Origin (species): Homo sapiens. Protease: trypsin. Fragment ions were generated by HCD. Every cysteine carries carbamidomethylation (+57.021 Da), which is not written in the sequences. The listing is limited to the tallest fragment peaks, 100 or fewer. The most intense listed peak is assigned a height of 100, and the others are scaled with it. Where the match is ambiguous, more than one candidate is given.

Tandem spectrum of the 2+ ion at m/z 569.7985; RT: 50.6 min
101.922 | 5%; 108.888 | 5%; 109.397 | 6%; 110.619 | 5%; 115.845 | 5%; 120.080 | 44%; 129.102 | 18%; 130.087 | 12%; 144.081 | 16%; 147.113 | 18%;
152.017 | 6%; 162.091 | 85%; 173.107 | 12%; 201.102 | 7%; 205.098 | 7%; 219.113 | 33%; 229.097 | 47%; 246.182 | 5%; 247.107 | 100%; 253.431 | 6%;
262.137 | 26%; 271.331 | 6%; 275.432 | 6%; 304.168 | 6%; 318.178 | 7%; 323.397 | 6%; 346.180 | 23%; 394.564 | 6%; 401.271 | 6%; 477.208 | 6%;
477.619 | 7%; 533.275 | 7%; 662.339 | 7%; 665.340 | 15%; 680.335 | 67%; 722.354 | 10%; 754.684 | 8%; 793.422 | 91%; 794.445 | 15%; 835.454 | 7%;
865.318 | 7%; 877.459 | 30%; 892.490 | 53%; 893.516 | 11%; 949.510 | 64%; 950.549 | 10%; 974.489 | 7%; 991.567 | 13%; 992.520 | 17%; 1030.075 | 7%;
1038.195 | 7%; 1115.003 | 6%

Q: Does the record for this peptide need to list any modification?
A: Yes, acetylation on the N-terminus.

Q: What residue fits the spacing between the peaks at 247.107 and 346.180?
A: gap=99.073; residue=valine (V); residue mass=99.068

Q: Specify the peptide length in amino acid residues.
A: The peptide has 9 residues.

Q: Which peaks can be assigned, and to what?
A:
m/z 247.11: b(2)
m/z 793.42: y(6)
m/z 162.09: a(1)
m/z 680.34: y(5)
m/z 949.51: y(8)
m/z 892.49: y(7)
m/z 229.10: b(2)-H2O
m/z 120.08: F immonium
m/z 219.11: a(2)
m/z 877.46: b(7)
m/z 262.14: y(2)
m/z 346.18: b(3)
m/z 129.10: y(1)-H2O
m/z 147.11: y(1)
m/z 130.09: y(1)-NH3
m/z 533.28: y(4)
m/z 318.18: a(3)

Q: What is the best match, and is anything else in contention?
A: (ac)-FGVLFRDDK
Certainty: high

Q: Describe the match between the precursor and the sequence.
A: The theoretical value, m/z 569.7982, yields a relative error of +0.5 ppm.

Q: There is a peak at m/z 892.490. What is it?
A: Ion: y(7). m/z: 892.490. Corresponds to the last 7 residues (VLFRDDK), charge 1+.